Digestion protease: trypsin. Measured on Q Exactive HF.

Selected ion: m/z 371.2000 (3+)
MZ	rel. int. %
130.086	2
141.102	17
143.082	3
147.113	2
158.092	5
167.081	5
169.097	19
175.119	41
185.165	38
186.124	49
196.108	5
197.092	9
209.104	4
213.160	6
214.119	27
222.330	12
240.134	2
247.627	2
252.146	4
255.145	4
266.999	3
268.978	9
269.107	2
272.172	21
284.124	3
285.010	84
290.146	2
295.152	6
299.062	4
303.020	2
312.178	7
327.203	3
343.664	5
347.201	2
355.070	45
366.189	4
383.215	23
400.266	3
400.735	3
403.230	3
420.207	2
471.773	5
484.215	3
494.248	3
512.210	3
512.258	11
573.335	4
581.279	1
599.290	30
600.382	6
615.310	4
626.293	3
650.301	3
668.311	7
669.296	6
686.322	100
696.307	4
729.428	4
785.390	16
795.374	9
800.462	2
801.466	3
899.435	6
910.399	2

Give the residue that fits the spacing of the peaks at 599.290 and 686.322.
Gap 87.032: serine (S), residue mass 87.032.

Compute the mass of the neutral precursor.
1110.578 Da = 3 × (m/z − 1.00728).

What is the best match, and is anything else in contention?
IVNVSSEAHR
Estimated confidence: confident

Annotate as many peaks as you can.
y1-NH3 = 158.092; y1 = 175.119; a2 = 185.165; int. VN-CO = 186.124; int. AH = 209.104; b2 = 213.160; int. VN = 214.119; y4-H2O^2 = 247.627; y2-NH3 = 295.152; y2 = 312.178; b3 = 327.203; y6^2 = 343.664; y3-NH3 = 366.189; y3 = 383.215; y4-H2O = 494.248; y4 = 512.258; y5-H2O = 581.279; y5 = 599.290; y6-H2O = 668.311; y6-NH3 = 669.296; y6 = 686.322; y7 = 785.390; y8 = 899.435